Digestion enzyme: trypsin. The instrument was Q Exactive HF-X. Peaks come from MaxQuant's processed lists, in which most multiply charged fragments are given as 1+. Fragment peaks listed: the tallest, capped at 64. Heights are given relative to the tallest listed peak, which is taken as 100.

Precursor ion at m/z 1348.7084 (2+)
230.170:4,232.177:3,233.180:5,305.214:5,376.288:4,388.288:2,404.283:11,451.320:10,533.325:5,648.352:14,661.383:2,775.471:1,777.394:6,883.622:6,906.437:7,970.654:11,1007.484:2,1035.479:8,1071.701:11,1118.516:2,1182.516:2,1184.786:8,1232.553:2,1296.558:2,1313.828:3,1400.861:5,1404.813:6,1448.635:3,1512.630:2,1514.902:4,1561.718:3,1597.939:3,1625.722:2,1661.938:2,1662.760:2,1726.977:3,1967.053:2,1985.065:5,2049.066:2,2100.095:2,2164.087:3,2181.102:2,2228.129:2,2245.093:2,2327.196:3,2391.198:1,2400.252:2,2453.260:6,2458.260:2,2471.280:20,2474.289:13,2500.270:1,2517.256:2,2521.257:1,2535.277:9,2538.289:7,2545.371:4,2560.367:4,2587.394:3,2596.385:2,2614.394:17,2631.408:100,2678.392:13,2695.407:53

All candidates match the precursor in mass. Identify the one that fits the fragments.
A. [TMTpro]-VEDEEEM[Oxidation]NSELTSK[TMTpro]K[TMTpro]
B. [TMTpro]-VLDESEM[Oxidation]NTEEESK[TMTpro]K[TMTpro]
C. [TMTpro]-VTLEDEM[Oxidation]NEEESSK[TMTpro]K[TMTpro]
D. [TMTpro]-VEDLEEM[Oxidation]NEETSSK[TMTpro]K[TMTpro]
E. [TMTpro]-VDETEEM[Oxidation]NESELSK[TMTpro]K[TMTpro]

Choose A, [TMTpro]-VEDEEEM[Oxidation]NSELTSK[TMTpro]K[TMTpro]. For the b and y ions, the match counts are 21 for A, 4 for B, 4 for C, 8 for D and 7 for E.

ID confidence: 99%
Ions assigned:
y1: 451.320
y2: 883.622
y3: 970.654
y4: 1071.701
y5: 1184.786
y6: 1313.828
y7: 1400.861
y8: 1514.902
y9: 1661.938
y12: 2049.066
y13: 2164.087
b1: 404.283
b2: 533.325
b3: 648.352
b4: 777.394
b5: 906.437
b6: 1035.479
b7: 1182.516
b8: 1296.558
b10: 1512.630
b11: 1625.722
y9-CH4SO: 1597.939
y10-CH4SO: 1726.977
y12-CH4SO: 1985.065
y13-CH4SO: 2100.095
b7-CH4SO: 1118.516
b8-CH4SO: 1232.553
b10-CH4SO: 1448.635
b11-CH4SO: 1561.718
b12-CH4SO: 1662.760
a1: 376.288
a6: 1007.484
intact tag: 305.214